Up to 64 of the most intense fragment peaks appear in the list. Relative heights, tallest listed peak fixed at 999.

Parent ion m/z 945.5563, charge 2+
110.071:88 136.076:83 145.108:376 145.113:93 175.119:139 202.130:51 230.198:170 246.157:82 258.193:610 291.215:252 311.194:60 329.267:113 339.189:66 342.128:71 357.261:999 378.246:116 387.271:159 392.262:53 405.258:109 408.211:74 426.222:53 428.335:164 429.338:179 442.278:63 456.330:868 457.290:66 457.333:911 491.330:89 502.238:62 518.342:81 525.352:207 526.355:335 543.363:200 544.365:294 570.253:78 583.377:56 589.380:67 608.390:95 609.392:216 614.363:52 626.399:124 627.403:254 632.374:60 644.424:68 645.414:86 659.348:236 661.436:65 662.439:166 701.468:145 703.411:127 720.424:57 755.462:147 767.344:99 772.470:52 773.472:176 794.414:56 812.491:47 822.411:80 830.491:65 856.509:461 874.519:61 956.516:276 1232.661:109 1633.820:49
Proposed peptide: [+144.1021]-TLTTAAVSTAQPILSK[+144.1021]
ID confidence: 90%
Calculated mass: 1889.1077 Da | Mass error: -5.1 ppm | Matched intensity: 12% | Bonds covered: 7 of 15 | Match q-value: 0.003 | Species: Mus musculus | Observed mass: 1889.098 Da | Stretches of unproven order: L2-A5, V7-Q11, P12-I13
Explained peaks:
145.108,tag ion
246.157,b1
291.215,y1
378.246,y2
442.278,b3-H2O
491.330,y3
614.363,b5-H2O
632.374,b5
701.468,y5
703.411,b6

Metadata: This one is from Mus musculus. The sample: material: sperm; itraq mix: Cmtm4 knockout and wild type. Proteolysis: trypsin. The instrument used was Q Exactive.